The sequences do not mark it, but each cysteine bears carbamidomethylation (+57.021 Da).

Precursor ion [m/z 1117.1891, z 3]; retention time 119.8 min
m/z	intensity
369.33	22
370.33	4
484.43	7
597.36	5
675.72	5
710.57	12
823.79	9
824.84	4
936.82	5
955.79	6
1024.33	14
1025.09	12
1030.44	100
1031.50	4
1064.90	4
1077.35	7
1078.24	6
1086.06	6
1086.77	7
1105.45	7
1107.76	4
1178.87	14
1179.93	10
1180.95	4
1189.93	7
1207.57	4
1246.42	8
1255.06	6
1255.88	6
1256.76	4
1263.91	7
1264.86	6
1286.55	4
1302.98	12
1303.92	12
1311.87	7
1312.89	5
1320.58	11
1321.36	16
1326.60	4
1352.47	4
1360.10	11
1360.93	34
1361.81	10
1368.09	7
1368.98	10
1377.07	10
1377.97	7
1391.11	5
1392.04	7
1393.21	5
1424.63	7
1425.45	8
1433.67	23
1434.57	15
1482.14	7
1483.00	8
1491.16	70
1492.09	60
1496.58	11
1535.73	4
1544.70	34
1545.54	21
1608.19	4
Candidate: CTPPIEASQ[Deamidated]CHEAEMTDNVNQLLLLDPPR, 35% or CTPPIEASQCHEAEMTDN[Deamidated]VNQLLLLDPPR, 30% or CTPPIEASQCHEAEMTDNVN[Deamidated]QLLLLDPPR, 20%
The peaks do not settle the modification site.
From protein: Plexin-B2 (PLXNB2, O15031); Position in protein: 78-106
Fragment annotation for the leading candidate: y3 (369.33) | y3 iso1 (370.33) | y4 (484.43) | y5 (597.36) | y6 (710.57) | y7 (823.79) | y7 iso1 (824.84) | y8 (936.82) | y27+++ (1030.44) | y9 (1064.90) | b19++ (1086.77) | y10 (1178.87) | y10 iso1 (1179.93) | b21++ (1207.57) | b23-H2O++ (1311.87) | b23++ (1320.58) | b24++ (1377.07) | y12 (1392.04) | y12 iso1 (1393.21) | b25++ (1433.67) | b26++ (1491.16) | y26++ (1496.58) | y27++ (1544.70) | y14 (1608.19)

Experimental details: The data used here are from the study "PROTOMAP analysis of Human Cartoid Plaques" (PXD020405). Sampled organism(s): Homo sapiens. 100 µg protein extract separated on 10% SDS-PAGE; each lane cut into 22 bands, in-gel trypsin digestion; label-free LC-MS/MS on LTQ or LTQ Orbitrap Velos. The sample: material: carotid atherosclerotic plaque tissue; clinical group: carotid atherosclerosis; method: SDS-PAGE in-gel tryptic digest, label-free LC-MS/MS; fraction: gel band 2. Proteins were cut into peptides with trypsin. How were the ions fragmented? By CID. Fragment m/z values are accurate only to about 0.5.